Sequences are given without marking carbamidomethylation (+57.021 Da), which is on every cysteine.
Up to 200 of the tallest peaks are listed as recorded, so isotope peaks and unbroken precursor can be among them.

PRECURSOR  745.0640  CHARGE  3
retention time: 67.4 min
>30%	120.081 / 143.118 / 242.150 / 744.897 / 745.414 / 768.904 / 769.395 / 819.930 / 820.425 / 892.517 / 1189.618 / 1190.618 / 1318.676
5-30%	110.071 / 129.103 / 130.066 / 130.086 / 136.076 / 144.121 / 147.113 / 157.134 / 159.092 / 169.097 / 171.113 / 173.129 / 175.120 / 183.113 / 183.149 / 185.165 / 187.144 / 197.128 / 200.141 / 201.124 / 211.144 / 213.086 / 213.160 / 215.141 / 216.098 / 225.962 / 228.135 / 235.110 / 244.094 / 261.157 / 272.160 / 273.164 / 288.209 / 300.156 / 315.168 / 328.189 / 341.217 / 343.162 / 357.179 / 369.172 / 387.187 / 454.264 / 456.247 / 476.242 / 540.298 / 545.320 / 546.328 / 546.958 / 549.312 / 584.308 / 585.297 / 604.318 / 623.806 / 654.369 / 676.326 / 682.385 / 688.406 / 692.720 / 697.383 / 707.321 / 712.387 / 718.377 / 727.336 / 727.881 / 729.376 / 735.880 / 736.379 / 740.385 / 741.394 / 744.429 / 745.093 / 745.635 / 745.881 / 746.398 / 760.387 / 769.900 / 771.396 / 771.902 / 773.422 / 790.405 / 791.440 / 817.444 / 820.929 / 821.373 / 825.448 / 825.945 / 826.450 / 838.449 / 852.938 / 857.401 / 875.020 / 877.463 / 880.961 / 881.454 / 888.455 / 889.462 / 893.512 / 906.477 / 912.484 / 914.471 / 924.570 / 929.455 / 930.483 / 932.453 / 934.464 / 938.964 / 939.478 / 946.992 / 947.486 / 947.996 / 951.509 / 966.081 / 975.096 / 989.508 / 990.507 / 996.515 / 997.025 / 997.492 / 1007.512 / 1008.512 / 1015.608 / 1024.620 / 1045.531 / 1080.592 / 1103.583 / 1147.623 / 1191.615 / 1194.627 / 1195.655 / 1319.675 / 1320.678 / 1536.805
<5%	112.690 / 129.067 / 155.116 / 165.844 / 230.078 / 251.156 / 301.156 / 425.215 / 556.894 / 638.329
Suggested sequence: GAIVDQLGGDLNSTPLHWAIR, confident
Modified residues: none
Theoretical neutral mass: 2232.1651 Da
Precursor mass error: +2.3 ppm
Intensity explained: 26%
Order not fixed by the main ion series: G1-A2, G9-D10, S13-T14, P15-L16, W18-A19
Ions assigned:
imm. H	110.071
b2	129.067
imm. W	159.092
y1	175.120
internal-LGG	228.135
internal-GGD	230.078
b3	242.150
y2	288.209
internal-LNS	315.168
internal-IVD	328.189
b4	341.217
internal-VDQ	343.162
internal-DQL	357.179
b5	456.247
y4	545.320
b6	584.308
y11(2+)	654.369
y5	682.385
b7	697.383
y13(2+)	740.385
y14-NH3(2+)	760.387
y14(2+)	768.904
y15(2+)	825.448
y15(2+) iso1	825.945
y15(2+) iso2	826.450
y16-NH3(2+)	880.961
y16-NH3(2+) iso1	881.454
y16(2+)	889.462
y7	892.517
b18-NH3(2+)	929.455
y17(2+)	946.992
y17(2+) iso1	947.486
y17(2+) iso2	947.996
y18(2+)	996.515
y18(2+) iso1	997.025
y9	1080.592
y10	1194.627
y14	1536.805

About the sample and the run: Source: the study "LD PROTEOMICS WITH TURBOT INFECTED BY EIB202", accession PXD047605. The sample was prepared from Scophthalmus maximus. Sample details: material: liver lipid droplets; time: 48 hours post-injection; treatment: PBS injection (control). Digestion protease: trypsin. Fragment spectra were generated by HCD and measured on Q Exactive HF.